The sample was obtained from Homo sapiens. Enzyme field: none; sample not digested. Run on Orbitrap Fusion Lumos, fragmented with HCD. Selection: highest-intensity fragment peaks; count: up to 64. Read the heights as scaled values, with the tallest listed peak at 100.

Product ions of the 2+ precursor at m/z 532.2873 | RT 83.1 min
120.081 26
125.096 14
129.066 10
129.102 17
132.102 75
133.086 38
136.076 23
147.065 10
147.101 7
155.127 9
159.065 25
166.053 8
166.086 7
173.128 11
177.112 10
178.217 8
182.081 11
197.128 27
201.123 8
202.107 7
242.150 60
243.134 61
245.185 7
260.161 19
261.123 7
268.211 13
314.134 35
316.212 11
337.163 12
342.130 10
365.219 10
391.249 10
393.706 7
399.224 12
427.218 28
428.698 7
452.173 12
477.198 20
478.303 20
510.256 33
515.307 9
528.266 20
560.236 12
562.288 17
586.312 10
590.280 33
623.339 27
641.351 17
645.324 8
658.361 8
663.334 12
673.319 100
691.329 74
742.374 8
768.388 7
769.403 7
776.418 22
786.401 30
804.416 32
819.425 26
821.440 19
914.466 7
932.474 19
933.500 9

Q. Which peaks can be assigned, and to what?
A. y1 +L = 132.102, y2 +Q = 260.161, b2 +YP = 261.123, b4 +TD = 477.198, b5 +L = 590.280, b6 +T = 691.329, b7 +L = 804.416, b8 +Q = 932.474, y2-H2O = 242.150, y2-NH3 = 243.134, b6-H2O = 673.319, b7-H2O = 786.401, b8-H2O = 914.466, a5 = 562.288, a6 = 663.334, a7 = 776.418, internal PTD = 314.134, internal PTDL = 427.218, internal PTDLT = 528.266, internal PTDLTL = 641.351, Imm-Y = 136.076

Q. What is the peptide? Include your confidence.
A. YPTDLTLQL (very high)

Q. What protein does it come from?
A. SH3 domain and tetratricopeptide repeat-containing protein 1 (SH3TC1, Q8TE82), residues 80 to 88.

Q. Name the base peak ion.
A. mz=673.319; ion=b6-H2O; description=the first 6 residues (YPTDLT), charge 1+ after loss of water